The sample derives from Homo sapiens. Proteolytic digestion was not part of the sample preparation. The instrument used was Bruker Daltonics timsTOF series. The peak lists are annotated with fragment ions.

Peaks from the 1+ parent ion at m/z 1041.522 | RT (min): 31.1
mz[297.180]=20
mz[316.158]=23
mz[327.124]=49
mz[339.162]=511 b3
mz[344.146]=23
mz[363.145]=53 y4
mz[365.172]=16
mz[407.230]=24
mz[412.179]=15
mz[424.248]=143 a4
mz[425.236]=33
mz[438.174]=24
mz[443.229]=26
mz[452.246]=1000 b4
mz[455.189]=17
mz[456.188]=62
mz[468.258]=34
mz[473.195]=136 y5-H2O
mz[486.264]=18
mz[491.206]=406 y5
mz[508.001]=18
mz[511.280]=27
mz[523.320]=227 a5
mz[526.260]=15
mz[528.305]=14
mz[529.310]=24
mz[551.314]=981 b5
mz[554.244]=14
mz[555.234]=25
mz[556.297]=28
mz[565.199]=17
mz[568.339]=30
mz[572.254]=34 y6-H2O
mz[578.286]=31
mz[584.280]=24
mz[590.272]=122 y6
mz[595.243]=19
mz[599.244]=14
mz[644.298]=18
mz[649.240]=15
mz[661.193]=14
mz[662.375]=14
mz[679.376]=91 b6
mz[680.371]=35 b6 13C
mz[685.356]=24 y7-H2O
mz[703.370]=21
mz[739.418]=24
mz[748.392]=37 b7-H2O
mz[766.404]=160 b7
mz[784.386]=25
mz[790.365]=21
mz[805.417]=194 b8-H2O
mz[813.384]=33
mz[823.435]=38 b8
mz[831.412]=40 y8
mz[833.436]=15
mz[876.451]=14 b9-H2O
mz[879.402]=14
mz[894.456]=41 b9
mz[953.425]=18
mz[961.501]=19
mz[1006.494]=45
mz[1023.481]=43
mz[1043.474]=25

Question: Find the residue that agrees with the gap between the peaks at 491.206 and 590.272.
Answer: The residue mass of valine (V) is 99.068, which matches the gap of 99.066.

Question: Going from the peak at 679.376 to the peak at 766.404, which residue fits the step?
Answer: The match is serine (S): gap 87.028, residue mass 87.032.

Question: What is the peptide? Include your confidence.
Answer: [-17.0265]-QVQLVQSGAE
Estimated probability: 99%